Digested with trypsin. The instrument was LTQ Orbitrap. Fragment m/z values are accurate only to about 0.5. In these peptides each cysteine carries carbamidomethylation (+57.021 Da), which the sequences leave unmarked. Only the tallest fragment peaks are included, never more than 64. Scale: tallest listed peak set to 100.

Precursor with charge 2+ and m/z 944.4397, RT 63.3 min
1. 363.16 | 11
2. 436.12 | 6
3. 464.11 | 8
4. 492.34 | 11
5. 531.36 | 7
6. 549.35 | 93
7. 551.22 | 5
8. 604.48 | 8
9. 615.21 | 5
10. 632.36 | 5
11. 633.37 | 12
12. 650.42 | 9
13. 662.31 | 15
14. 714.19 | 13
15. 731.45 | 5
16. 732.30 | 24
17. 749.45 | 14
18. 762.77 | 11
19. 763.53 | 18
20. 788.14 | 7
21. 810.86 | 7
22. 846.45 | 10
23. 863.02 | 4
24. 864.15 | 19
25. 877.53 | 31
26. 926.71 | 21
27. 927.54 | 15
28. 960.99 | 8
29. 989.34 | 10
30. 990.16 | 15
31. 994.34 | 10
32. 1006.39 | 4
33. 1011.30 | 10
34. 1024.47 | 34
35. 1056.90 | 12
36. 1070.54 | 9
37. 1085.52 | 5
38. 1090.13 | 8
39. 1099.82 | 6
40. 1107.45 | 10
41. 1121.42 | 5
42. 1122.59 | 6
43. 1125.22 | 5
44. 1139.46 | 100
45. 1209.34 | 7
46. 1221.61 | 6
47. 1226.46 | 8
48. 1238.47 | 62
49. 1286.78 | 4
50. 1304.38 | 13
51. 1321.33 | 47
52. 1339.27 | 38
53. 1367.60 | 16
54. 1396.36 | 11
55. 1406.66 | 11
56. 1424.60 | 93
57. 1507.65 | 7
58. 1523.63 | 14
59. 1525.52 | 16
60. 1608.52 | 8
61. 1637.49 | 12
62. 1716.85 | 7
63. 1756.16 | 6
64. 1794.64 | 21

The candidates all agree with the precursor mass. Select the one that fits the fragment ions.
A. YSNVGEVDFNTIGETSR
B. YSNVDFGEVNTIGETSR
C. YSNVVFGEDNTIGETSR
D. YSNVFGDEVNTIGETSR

Option A.

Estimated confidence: very strong
Peak assignments: y3 at 363.16; a4 at 436.12; b4 at 464.11; y4 at 492.34; y5-H2O at 531.36; y5 at 549.35; b6-H2O at 632.36; b6-NH3 at 633.37; b6 at 650.42; y6 at 662.31; b7-H2O at 731.45; b7-NH3 at 732.30; b7 at 749.45; y14++ at 762.77; y7 at 763.53; b8-H2O at 846.45; y16++ at 863.02; b8 at 864.15; y8 at 877.53; b9-NH3 at 994.34; y9-H2O at 1006.39; b9 at 1011.30; y9 at 1024.47; b10-H2O at 1107.45; y10-H2O at 1121.42; y10-NH3 at 1122.59; b10 at 1125.22; y10 at 1139.46; b11-NH3 at 1209.34; y11-NH3 at 1221.61; b11 at 1226.46; y11 at 1238.47; b12 at 1339.27; y12 at 1367.60; b13 at 1396.36; y13-H2O at 1406.66; y13 at 1424.60; b14-H2O at 1507.65; y14 at 1523.63; b14 at 1525.52; b15-H2O at 1608.52; y15 at 1637.49